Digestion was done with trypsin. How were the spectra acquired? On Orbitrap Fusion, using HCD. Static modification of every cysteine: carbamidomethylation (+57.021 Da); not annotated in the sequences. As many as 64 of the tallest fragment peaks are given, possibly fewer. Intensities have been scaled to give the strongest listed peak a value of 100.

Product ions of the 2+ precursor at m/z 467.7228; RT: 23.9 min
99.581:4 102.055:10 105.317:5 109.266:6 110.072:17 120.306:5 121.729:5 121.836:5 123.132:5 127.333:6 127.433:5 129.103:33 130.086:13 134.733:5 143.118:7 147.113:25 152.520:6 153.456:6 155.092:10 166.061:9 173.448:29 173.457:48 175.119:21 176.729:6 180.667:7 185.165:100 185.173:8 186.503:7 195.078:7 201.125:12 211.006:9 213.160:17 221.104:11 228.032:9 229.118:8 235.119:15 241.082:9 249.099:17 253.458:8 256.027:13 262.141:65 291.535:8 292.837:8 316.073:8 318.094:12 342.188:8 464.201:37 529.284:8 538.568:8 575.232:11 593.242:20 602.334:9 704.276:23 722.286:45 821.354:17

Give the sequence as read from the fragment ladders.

A neutral mass of 933.431 Da follows from the precursor at m/z 467.7228 with charge 2+.

y series (read from the C-terminus; start 19.018, water plus a proton):
y1 147.113: +128.095 = K
y2 262.141: +115.028 = D
y4 464.201: +202.060 = a gap (could be A + M, or D + S, in either order)
y5 593.242: +129.041 = E
y6 722.286: +129.044 = E
y7 821.354: +99.068 = V
Taking the last y ion from MH+ leaves 113.08 = L/I

That gives LVEE[202.060 Da]DK; these steps do not settle the rest. Any L could be I.

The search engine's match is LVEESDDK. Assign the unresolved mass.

202.060: SD, 202.059 by calculation
Whole peptide: calculated 933.429 Da, measured 933.431.

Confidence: 0.99
Marked peaks: 102.055 [imm(E)]; 129.103 [y1-18]; 130.086 [y1-17]; 147.113 [y1]; 185.165 [a2]; 201.125 [internal VE-28]; 213.160 [b2]; 229.118 [internal VE]; 262.141 [y2]; 318.094 [internal SDD]; 464.201 [y4]; 575.232 [y5-18]; 593.242 [y5]; 704.276 [y6-18]; 722.286 [y6]; 821.354 [y7]